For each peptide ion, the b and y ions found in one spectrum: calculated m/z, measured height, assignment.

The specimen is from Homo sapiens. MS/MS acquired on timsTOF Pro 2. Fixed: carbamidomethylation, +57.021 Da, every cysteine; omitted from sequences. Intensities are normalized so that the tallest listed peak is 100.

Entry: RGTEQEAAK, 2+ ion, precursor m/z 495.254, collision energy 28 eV
218.150 62 y2
289.187 58 y3
315.178 51 b3
418.230 36 y4
444.220 58 b4
546.288 84 y5
572.279 71 b5
675.331 17 y6
701.321 100 b6
772.358 72 b7
776.378 29 y7
843.396 58 b8

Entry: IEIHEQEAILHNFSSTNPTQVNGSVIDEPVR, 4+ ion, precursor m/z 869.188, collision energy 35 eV
371.240 46 y3
493.277 51 b4
615.310 39 y5
656.846 40 y12^2
657.346 74 b11^2
714.367 100 b12^2
728.394 21 y6
755.897 77 y14^2
827.462 37 y7
925.458 89 b16^2
971.516 37 y9
982.479 18 b17^2

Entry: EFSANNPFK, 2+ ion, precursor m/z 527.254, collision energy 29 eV
277.118 20 b2
294.181 16 y2
364.150 10 b3
391.234 81 y3
505.277 40 y4
549.230 17 b5
619.320 48 y5
663.273 10 b6
690.357 61 y6
760.326 18 b7
777.389 100 y7
924.457 15 y8

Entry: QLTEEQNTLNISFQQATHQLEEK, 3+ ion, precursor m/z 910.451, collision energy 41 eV
276.155 34 y2
343.198 37 b3
405.198 37 y3
442.727 39 y7^2
478.246 52 y8^2
518.282 16 y4
601.283 38 b5
646.341 20 y5
679.839 28 y11^2
723.355 37 y12^2
729.341 29 b6
783.400 10 y6
843.384 18 b7
884.447 100 y7
893.460 8 y15^2
943.984 31 y16^2
944.432 25 b8
955.484 22 y8
1001.005 16 y17^2
1057.516 25 b9
1065.035 33 y18^2
1083.543 16 y9
1129.556 40 y19^2
1194.077 40 y20^2
1244.601 35 y21^2

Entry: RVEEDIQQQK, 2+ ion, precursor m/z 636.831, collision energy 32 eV
275.171 96 y2
385.219 91 b3
403.230 49 y3
514.262 100 b4
531.289 72 y4
629.289 47 b5
644.373 42 y5
742.373 39 b6
870.432 18 b7
998.490 18 b8
1126.549 19 b9

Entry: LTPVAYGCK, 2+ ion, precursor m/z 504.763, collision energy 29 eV
364.165 32 y3
527.228 64 y4
598.265 28 y5
697.334 22 y6
794.387 100 y7
895.434 8 y8

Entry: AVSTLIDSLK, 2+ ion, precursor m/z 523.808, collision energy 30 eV
347.229 43 y3
462.256 54 y4
575.340 45 y5
688.424 78 y6
789.472 40 y7
876.504 100 y8
975.572 19 y9

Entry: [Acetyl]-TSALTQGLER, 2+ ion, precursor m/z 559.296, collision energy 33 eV
231.098 28 b2
302.135 15 b3
304.162 35 y2
415.219 32 b4
417.246 32 y3
474.267 23 y4
516.266 21 b5
602.326 44 y5
701.346 8 b7
703.373 100 y6
816.457 46 y7
974.527 31 y9

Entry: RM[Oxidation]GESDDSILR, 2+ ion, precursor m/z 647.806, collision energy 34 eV
488.319 100 y4
490.208 90 b4
603.346 94 y5
692.267 19 b6
718.373 53 y6
805.405 37 y7
807.294 40 b7
934.448 45 y8
1007.410 40 b9

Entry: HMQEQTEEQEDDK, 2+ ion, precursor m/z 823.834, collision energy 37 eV
262.140 71 y2
269.107 100 b2
377.167 41 y3
397.165 73 b3
506.209 59 y4
526.208 73 b4
634.268 46 y5
654.266 70 b5
763.310 41 y6
884.357 79 b7
892.353 36 y7
993.401 36 y8
1013.399 22 b8
1141.458 16 b9
1385.527 17 b11